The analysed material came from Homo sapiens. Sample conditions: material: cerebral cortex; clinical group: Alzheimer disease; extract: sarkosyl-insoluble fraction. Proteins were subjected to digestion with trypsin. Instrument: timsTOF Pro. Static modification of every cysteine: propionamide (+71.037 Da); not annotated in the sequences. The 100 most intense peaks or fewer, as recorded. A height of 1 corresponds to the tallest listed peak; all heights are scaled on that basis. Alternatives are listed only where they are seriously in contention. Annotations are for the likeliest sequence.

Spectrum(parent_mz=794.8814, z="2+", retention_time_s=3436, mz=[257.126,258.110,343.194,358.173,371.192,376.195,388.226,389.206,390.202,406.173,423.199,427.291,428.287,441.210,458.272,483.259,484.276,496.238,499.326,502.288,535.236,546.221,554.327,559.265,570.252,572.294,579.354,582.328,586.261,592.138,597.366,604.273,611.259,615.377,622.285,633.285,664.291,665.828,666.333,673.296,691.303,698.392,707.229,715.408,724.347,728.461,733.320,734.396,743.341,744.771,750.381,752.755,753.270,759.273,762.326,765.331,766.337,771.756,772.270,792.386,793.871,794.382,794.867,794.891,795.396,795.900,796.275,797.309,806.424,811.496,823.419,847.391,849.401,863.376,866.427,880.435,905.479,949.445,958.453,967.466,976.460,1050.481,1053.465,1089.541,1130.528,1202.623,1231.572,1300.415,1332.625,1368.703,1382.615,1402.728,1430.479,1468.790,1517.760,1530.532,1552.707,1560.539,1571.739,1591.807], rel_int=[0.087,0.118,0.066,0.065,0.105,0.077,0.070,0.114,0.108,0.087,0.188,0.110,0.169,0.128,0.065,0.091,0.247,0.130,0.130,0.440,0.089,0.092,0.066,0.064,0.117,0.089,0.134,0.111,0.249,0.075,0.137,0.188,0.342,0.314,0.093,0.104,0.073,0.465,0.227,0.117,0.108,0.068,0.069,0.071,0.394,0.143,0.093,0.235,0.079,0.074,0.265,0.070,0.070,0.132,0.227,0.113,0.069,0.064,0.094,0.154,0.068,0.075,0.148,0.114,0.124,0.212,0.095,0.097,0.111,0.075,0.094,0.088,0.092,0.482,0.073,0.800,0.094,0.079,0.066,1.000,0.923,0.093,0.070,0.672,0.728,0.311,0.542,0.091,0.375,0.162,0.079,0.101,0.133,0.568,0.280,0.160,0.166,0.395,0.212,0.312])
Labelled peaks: 496.238 [y(3) +CFR], 611.259 [y(4) +D], 724.347 [y(5) +I], 823.419 [y(6) +V], 880.435 [y(7) +G], 967.466 [y(8) +S], 1130.528 [y(9) +Y], 1231.572 [y(10) +T], 1332.625 [y(11) +T], 257.126 [b(3) +AGQ], 358.173 [b(4) +T], 622.285 [b(6) +TY], 949.445 [y(8)-H2O], 441.210 [b(5)-H2O], 604.273 [b(6)-H2O], 691.303 [b(7)-H2O], 847.391 [b(9)-H2O]
What it could be:
1) AGQTTYSGVIDCFR 0.99
Modifications: only the fixed ones
Formula: C68H105N19O23S
Intensity explained: 28%
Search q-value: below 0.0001
Precursor neutral mass: 1587.748 Da